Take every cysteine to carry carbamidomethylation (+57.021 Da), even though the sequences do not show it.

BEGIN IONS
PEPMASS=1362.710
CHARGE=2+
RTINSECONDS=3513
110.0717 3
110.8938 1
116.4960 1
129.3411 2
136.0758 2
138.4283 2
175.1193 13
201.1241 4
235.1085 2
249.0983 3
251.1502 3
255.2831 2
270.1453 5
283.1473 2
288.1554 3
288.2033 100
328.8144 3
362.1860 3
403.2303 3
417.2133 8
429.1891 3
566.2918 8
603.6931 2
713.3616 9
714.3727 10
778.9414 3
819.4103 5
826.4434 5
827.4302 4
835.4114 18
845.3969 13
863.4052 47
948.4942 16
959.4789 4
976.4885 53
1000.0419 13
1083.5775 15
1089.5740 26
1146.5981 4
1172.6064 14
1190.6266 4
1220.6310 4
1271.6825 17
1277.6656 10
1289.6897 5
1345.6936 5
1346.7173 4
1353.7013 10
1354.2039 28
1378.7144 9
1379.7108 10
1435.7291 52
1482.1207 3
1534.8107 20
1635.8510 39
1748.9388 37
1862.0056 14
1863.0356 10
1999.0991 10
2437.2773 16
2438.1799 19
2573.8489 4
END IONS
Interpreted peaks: 110.0717 (immonium H); 136.0758 (immonium Y); 175.1193 (y1); 201.1241 (b2); 235.1085 (SF internal); 251.1502 (HI internal); 270.1453 (b3-H2O); 288.1554 (b3); 288.2033 (y2); 403.2303 (y3); 417.2133 (b4-H2O); 429.1891 (YQH internal); 566.2918 (y4); 713.3616 (y5); 826.4434 (y6); 835.4114 (a7); 845.3969 (b7-H2O); 863.4052 (b7); 948.4942 (a8); 976.4885 (b8); 1000.0419 (y18^2); 1083.5775 (y9); 1089.5740 (b9); 1172.6064 (b10-H2O); 1190.6266 (b10); 1220.6310 (y10); 1271.6825 (b11-H2O); 1277.6656 (y11); 1289.6897 (b11); 1346.7173 (b12); 1353.7013 (p-H2O^2); 1354.2039 (p-NH3^2); 1378.7144 (y12); 1379.7108 (y12+i); 1435.7291 (y13); 1534.8107 (y14); 1635.8510 (y15); 1748.9388 (y16); 1862.0056 (y17); 1999.0991 (y18); 2437.2773 (y21)
Shortlist:
1. SLSFYQHIITVGTGHGSLLFYDIR: very strong, 99%
Mods: none
Explained intensity: 88%
Taxon: Homo sapiens
Measured neutral mass: 2723.405 Da
Stretches of unproven order: S1-L2, F4-Q6, G16-L18

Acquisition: Sample from Homo sapiens. The protease used was trypsin. Fragmentation type: HCD.